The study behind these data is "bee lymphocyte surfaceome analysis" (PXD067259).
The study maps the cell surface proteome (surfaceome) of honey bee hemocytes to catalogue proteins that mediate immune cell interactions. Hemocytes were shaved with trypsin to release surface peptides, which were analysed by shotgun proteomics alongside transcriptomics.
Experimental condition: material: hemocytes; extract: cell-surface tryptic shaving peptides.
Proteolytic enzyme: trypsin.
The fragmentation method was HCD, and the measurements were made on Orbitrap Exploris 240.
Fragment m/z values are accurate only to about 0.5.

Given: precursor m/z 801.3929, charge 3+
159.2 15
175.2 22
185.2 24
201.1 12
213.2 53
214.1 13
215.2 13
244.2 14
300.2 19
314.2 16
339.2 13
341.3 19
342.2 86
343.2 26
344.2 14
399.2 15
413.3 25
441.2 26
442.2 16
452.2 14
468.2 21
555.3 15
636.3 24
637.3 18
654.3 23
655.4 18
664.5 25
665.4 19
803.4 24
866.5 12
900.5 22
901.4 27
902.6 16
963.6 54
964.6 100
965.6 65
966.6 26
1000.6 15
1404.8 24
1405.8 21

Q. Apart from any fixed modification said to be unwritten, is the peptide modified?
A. No, nothing to report.

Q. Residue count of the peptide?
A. Its length is 21 residues.

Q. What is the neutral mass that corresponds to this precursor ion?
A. 2401.157 Da, which is the difference m/z − 1.00728 multiplied by 3.

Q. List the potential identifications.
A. NSHESVFVVPDEVPSDVLYNR - 0.99

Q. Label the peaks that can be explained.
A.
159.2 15 ?
175.2 22 y1
185.2 24 b2-NH3
201.1 12 ?
213.2 53 ?
214.1 13 ?
215.2 13 ?
244.2 14 ?
300.2 19 ?
314.2 16 ?
339.2 13 b3
341.3 19 ?
342.2 86 ?
343.2 26 ?
344.2 14 ?
399.2 15 ?
413.3 25 ?
441.2 26 ?
442.2 16 ?
452.2 14 y3
468.2 21 b4
555.3 15 b5
636.3 24 b6-H2O
637.3 18 ?
654.3 23 b6
655.4 18 ?
664.5 25 y5
665.4 19 ?
803.4 24 b15-H2O^2
866.5 12 y7
900.5 22 b8
901.4 27 ?
902.6 16 ?
963.6 54 y8
964.6 100 ?
965.6 65 ?
966.6 26 ?
1000.6 15 ?
1404.8 24 ?
1405.8 21 ?

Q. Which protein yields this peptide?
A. Hexamerin 70b (Hex70b, Q6J4Q1), residues 558 to 578.

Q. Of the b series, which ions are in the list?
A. b3, b4, b5, b6 and b8.

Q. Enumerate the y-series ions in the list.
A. y1, y3, y5, y7 and y8.